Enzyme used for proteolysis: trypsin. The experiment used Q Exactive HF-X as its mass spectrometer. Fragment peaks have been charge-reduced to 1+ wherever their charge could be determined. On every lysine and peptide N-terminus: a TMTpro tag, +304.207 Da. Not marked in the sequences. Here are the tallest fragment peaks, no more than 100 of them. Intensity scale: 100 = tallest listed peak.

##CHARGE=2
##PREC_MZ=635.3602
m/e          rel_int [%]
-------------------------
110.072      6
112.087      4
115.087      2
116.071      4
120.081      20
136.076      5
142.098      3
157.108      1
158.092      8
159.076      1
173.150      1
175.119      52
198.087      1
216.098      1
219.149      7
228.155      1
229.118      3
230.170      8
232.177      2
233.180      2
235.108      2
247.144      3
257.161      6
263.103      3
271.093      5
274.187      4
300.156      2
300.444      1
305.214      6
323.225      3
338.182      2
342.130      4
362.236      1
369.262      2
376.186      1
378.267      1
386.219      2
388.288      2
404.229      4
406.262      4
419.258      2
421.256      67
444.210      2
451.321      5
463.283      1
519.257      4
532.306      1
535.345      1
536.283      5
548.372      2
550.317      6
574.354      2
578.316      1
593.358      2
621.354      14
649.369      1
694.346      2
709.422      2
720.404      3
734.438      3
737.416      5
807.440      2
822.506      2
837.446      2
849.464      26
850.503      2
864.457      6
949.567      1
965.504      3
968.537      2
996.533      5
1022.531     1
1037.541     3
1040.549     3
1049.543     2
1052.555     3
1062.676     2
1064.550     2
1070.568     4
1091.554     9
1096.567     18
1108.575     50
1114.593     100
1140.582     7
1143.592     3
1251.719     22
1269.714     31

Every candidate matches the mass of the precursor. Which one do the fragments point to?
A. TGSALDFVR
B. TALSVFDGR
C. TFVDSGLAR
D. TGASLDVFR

A.

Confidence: firm
Annotated peaks: 112.087 imm R-NH3, 120.081 imm F, 157.108 y1-H2O, 158.092 y1-NH3, 175.119 y1, 198.087 internal GSA-H2O, 216.098 internal GSA, 257.161 y2-NH3, 274.187 y2, 300.156 internal ALD, 305.214 tag ion, 376.186 internal LDF, 378.267 a1, 406.262 b1, 421.256 y3, 463.283 b2, 519.257 y4-NH3, 532.306 b3-H2O, 536.283 y4, 550.317 b3, 593.358 a4, 621.354 b4, 649.369 y5, 720.404 y6, 734.438 b5, 807.440 y7, 849.464 b6, 864.457 y8, 968.537 a7, 996.533 b7, 1269.714 parent